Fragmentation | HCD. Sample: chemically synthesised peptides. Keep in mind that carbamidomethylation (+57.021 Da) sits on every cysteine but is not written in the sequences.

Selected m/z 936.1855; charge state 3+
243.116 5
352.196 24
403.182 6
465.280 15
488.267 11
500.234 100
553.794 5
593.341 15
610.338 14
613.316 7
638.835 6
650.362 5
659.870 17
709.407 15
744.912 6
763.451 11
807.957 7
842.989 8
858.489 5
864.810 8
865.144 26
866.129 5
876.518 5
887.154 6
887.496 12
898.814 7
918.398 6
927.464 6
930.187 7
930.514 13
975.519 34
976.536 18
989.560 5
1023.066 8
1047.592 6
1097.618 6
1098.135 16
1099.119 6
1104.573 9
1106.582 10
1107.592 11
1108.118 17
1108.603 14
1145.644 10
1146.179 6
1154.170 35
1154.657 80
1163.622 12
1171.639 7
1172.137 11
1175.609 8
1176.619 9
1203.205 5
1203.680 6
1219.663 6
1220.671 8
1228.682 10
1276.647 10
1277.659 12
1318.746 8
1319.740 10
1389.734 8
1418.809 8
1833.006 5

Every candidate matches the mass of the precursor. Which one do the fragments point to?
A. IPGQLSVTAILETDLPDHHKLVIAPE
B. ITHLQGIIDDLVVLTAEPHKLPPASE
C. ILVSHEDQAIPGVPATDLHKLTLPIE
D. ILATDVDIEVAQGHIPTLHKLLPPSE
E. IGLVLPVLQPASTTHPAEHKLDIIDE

Selected: B, ITHLQGIIDDLVVLTAEPHKLPPASE.

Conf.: 99%
Fragment ions: 403.18 [y4], 500.23 [y5], 613.32 [y6], 975.52 [y9], 488.27 [y9++], 1104.57 [y10], 1175.61 [y11], 1276.65 [y12], 638.84 [y12++], 1389.73 [y13], 744.91 [y14++], 1107.59 [y21++], 1171.64 [y22++], 864.81 [y24+++], 352.20 [b3], 465.28 [b4], 593.34 [b5], 650.36 [b6], 763.45 [b7], 876.52 [b8], 1106.58 [b10], 553.79 [b10++], 1219.66 [b11], 610.34 [b11++], 1318.75 [b12], 659.87 [b12++], 709.41 [b13++], 1097.62 [b20++], 1154.17 [b21++], 807.96 [b15-NH3++], 842.99 [b16-H2O++], 1145.64 [b21-NH3++], 930.19 [p-H2O+++], 930.51 [p-NH3+++], 1172.14 [y22++ M+1], 1176.62 [y11 M+1], 1220.67 [b11 M+1], 1277.66 [y12 M+1], 1319.74 [b12 M+1]